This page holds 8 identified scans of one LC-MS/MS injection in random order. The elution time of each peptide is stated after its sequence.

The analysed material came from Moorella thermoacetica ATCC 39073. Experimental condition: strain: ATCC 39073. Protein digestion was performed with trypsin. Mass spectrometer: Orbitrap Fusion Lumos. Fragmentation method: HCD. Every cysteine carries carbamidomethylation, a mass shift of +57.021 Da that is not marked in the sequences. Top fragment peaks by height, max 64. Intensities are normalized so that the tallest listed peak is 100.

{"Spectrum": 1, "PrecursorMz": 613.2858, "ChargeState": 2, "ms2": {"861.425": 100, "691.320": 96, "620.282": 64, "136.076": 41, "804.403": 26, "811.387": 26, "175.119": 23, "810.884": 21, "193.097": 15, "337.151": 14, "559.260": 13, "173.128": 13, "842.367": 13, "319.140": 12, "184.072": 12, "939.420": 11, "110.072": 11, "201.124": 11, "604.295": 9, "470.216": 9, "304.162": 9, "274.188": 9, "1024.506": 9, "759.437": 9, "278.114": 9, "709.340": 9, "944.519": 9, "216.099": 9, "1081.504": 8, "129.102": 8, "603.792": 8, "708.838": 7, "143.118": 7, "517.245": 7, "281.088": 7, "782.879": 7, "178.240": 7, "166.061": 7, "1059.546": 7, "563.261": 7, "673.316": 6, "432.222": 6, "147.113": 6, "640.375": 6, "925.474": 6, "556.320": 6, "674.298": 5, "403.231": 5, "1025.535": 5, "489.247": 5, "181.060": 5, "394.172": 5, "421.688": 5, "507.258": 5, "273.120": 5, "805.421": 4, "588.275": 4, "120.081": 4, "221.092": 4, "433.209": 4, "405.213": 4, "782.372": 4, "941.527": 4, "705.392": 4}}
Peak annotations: 175.119 is y1; 304.162 is y2; 432.222 is y3; 563.261 is y4; 620.282 is y5; 691.320 is y6; 804.403 is y7; 861.425 is y8; 1081.504 is y10; 674.298 is y6-NH3; 184.072 is b3-H2O; 517.245 is b6-H2O; 588.275 is b7-H2O; 193.097 is int. GY-CO; 221.092 is int. GY; 278.114 is int. GYG; 405.213 is int. YGLA; 136.076 is immonium Y
Match: GSGYGLAGMQER, 99%
RT (min): 39.6

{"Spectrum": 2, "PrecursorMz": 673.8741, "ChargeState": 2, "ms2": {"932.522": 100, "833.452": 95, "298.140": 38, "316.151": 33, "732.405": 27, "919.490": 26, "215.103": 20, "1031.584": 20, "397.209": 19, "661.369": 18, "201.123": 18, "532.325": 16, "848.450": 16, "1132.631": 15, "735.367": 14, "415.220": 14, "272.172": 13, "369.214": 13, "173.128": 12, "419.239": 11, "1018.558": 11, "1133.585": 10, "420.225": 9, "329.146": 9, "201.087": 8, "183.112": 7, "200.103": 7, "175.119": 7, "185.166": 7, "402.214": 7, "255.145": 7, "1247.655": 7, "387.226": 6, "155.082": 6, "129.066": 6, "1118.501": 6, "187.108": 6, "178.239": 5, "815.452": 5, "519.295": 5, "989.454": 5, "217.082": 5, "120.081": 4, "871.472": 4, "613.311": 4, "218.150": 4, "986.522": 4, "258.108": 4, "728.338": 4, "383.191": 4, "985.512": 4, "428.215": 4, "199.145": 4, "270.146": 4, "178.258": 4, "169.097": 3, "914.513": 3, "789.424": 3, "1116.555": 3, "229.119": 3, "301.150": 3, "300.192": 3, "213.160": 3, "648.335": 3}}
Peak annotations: 175.119 is y1; 272.172 is y2; 419.239 is y3; 532.325 is y4; 661.369 is y5; 732.405 is y6; 833.452 is y7; 932.522 is y8; 1031.584 is y9; 1132.631 is y10; 1247.655 is y11; 215.103 is b2; 316.151 is b3; 415.220 is b4; 255.145 is y2-NH3; 402.214 is y3-NH3; 914.513 is y8-H2O; 298.140 is b3-H2O; 397.209 is b4-H2O; 187.108 is a2; 387.226 is a4; 173.128 is int. TV-CO; 183.112 is int. TV-H2O; 199.145 is int. VV; 201.087 is int. AE; 201.123 is int. TV; 217.082 is int. DT; 300.192 is int. TVV; 120.081 is immonium F
Match: VDTVVTAEIFPR, 90%
RT (min): 74.7

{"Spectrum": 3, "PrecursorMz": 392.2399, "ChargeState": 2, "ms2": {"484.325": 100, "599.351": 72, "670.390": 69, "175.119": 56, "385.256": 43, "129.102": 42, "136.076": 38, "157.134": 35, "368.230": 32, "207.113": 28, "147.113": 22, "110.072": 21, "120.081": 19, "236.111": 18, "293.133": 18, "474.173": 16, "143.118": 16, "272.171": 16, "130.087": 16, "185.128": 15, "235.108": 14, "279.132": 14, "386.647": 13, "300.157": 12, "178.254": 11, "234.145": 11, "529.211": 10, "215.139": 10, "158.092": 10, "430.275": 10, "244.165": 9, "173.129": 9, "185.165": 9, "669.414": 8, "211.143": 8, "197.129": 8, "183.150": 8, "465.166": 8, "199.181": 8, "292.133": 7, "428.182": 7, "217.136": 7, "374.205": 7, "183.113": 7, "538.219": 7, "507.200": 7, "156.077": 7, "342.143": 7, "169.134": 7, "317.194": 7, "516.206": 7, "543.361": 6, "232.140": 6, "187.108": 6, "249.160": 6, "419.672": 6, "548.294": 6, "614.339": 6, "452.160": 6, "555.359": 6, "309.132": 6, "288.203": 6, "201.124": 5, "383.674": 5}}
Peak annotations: 175.119 is y1; 288.203 is y2; 385.256 is y3; 484.325 is y4; 599.351 is y5; 670.390 is y6; 185.128 is b2; 300.157 is b3; 158.092 is y1-NH3; 368.230 is y3-NH3; 157.134 is a2; 169.134 is int. VP-CO; 183.150 is int. PL-CO; 197.129 is int. VP; 211.143 is int. PL
Match: IADVPLR, 99%
RT (min): 29.6

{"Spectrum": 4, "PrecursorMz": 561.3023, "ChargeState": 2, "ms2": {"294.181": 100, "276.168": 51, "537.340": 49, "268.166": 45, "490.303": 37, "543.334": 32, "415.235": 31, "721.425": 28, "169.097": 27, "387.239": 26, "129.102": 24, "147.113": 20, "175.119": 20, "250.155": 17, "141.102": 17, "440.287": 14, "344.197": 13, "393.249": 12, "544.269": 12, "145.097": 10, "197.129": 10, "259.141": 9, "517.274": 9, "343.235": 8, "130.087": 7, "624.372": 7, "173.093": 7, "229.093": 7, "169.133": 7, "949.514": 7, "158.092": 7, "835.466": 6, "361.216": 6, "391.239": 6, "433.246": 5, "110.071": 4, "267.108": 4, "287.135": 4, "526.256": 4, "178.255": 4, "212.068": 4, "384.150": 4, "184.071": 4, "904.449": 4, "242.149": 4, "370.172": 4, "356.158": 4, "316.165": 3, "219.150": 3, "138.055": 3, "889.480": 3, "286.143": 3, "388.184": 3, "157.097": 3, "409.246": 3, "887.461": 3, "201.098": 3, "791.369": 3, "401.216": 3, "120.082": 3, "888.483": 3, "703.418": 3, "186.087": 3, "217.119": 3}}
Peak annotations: 147.113 is y1; 343.235 is y3; 440.287 is y4; 537.340 is y5; 624.372 is y6; 721.425 is y7; 361.216 is y7^2; 835.466 is y8; 949.514 is y9; 173.093 is b2; 287.135 is b3; 129.102 is y1-H2O; 130.087 is y1-NH3; 703.418 is y7-H2O; 384.150 is b4-NH3; 145.097 is a2; 259.141 is a3; 294.181 is int. PPV
Match: TANNPSPPPVK, 99%
RT (min): 15.4

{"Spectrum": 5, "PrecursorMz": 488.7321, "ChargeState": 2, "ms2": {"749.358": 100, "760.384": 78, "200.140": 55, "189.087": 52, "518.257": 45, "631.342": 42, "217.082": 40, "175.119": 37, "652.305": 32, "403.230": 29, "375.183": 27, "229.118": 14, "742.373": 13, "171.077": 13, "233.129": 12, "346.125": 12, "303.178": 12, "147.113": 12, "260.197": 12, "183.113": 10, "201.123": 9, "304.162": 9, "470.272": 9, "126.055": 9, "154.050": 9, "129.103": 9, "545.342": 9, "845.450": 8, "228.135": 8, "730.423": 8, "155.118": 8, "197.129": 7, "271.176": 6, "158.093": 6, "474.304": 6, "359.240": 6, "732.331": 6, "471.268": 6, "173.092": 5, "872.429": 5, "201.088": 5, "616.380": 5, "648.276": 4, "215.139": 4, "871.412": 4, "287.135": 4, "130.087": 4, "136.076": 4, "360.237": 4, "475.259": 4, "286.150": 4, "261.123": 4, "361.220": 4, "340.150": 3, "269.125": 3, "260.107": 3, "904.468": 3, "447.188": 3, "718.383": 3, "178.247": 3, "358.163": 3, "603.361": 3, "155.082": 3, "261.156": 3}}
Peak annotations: 175.119 is y1; 304.162 is y2; 403.230 is y3; 518.257 is y4; 631.342 is y5; 760.384 is y6; 217.082 is b2; 346.125 is b3; 158.093 is y1-NH3; 286.150 is y2-H2O; 287.135 is y2-NH3; 742.373 is y6-H2O; 871.412 is y7-H2O; 189.087 is a2; 201.123 is int. ID-CO; 229.118 is int. ID; 340.150 is int. EID-H2O; 358.163 is int. EID
Match: SEEIDVER, 99%
Probably mixed in: MDNAAIVSR/2 at m/z 488.75, with 361.220 is y3; 474.304 is y4; 545.342 is y5; 616.380 is y6; 730.423 is y7; 845.450 is y8
RT (min): 22.6

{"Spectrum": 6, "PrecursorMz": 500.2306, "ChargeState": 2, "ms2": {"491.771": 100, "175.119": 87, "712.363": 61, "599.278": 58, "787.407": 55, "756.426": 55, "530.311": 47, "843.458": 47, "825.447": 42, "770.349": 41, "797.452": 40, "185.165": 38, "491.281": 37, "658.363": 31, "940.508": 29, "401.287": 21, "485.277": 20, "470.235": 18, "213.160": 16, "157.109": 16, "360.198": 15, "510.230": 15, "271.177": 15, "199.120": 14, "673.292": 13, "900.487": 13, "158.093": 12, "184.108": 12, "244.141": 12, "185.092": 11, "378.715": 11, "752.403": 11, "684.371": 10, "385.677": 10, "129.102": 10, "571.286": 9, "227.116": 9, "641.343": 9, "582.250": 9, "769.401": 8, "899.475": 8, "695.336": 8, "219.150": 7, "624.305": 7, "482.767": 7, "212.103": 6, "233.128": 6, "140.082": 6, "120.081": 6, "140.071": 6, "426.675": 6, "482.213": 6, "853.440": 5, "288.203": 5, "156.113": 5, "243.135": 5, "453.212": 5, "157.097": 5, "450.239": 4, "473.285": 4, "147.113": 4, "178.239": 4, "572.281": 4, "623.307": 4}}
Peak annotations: 175.119 is y1; 453.212 is y3; 510.230 is y4; 673.292 is y5; 770.349 is y6; 385.677 is y6^2; 157.109 is y1-H2O; 158.093 is y1-NH3; 212.103 is b2-H2O
Match: QTPYGYDR, 99%
Probably mixed in: RSPEELIR/2 at m/z 500.28, with 244.141 is b2; 288.203 is y2; 401.287 is y3; 470.235 is b4; 599.278 is b5; 712.363 is b6; 756.426 is y6; 825.447 is b7; 843.458 is y7
RT (min): 21.6

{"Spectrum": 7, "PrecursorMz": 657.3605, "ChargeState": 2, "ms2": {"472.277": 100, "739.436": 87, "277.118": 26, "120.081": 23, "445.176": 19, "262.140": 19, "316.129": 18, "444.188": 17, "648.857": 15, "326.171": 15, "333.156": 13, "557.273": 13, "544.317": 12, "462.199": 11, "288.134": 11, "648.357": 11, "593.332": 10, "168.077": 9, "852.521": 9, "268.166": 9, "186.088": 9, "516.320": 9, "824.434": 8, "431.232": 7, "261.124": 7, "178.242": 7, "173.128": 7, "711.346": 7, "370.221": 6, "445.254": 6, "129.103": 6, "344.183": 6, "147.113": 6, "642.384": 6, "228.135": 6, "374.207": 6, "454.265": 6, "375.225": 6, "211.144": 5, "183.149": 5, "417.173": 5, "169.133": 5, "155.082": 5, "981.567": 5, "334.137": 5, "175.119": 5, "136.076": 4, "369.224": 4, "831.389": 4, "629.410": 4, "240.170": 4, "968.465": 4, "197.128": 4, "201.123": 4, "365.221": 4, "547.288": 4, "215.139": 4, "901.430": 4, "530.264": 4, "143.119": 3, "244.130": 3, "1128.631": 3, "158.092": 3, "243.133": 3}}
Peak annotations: 147.113 is y1; 262.140 is y2; 375.225 is y3; 472.277 is y4; 642.384 is y6; 739.436 is y7; 370.221 is y7^2; 852.521 is y8; 981.567 is y9; 1128.631 is y10; 593.332 is y11^2; 186.088 is b2; 333.156 is b3; 462.199 is b4; 129.103 is y1-H2O; 244.130 is y2-H2O; 454.265 is y4-H2O; 168.077 is b2-H2O; 316.129 is b3-NH3; 444.188 is b4-H2O; 445.176 is b4-NH3; 557.273 is b5-H2O; 711.346 is b7-H2O; 824.434 is b8-H2O; 158.092 is a2; 648.357 is p-H2O^2; 155.082 is int. PG; 183.149 is int. IP-CO; 211.144 is int. IP; 215.139 is int. EI-CO; 243.133 is int. EI; 268.166 is int. IPG; 277.118 is int. FE; 326.171 is int. PLD; 334.137 is int. GFE; 365.221 is int. PGIP; 120.081 is immonium F; 648.857 is p-H2O^2 isotope
Match: QGFEIPGIPLDK, 99%
RT (min): 90.6

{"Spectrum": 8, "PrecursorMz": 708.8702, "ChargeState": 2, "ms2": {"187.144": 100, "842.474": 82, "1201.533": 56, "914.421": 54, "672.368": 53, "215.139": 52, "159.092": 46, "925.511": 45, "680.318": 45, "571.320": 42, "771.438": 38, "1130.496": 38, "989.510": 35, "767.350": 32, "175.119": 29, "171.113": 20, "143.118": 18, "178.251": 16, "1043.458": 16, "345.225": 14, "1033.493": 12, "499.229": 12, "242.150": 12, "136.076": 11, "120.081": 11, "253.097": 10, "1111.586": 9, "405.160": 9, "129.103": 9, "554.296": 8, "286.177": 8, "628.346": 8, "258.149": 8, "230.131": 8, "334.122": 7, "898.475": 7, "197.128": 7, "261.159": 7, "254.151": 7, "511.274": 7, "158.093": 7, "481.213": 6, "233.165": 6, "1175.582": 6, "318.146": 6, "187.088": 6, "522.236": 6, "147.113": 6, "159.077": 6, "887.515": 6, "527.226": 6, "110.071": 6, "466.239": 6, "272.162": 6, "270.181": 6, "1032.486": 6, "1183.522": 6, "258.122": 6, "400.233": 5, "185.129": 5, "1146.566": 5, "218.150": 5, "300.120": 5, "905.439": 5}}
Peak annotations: 175.119 is y1; 345.225 is y3; 571.320 is y5; 672.368 is y6; 771.438 is y7; 842.474 is y8; 989.510 is y9; 1175.582 is y10; 171.113 is b2; 242.150 is b3; 158.093 is y1-NH3; 554.296 is y5-NH3; 925.511 is y9-CH4SO; 1111.586 is y10-CH4SO; 143.118 is a2; 254.151 is int. AVT-H2O; 272.162 is int. AVT; 318.146 is int. M(ox)AV; 405.160 is int. AWM(ox); 159.092 is immonium W
Match: GLAWM(ox)AVTPEGIR, 99%
RT (min): 75.7